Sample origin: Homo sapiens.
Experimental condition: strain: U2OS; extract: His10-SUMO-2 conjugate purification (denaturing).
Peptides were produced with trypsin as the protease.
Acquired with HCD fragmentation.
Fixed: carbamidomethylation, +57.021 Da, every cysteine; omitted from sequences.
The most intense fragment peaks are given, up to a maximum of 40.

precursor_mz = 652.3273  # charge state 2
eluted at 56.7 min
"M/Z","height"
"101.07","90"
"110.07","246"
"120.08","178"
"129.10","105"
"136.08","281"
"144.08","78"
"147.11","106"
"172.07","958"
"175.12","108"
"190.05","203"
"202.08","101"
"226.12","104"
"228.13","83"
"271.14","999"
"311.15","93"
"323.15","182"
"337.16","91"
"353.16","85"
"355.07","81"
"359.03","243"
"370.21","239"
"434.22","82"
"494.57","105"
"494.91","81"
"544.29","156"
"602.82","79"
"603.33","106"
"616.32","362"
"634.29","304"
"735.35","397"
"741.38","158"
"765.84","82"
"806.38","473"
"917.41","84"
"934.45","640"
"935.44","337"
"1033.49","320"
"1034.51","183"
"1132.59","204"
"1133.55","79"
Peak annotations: 175.12 is y1, 434.22 is y3, 634.29 is y5, 735.35 is y6, 806.38 is y7, 934.45 is y8, 1033.49 is y9, 1132.59 is y10, 172.07 is b1, 271.14 is b2, 370.21 is b3, 741.38 is b7, 917.41 is y8-NH3, 144.08 is a1, 228.13 is VQ internal, 101.07 is immonium Q
Sequence: (+43.01)-QVVQATAEQMR
Estimated probability: 99%
Not ruled out: n/a
Mods: carbamylation on the N-terminus
Molecular formula: C52H90N18O19S
Mass error: +3.8 ppm
Bonds covered: 9 of 10
Protein: Ubiquitin-associated protein 2 (UBAP2, Q5T6F2)
Organism: Homo sapiens
Neutral mass: 1302.640 Da
Stretches of unproven order: Q9-M10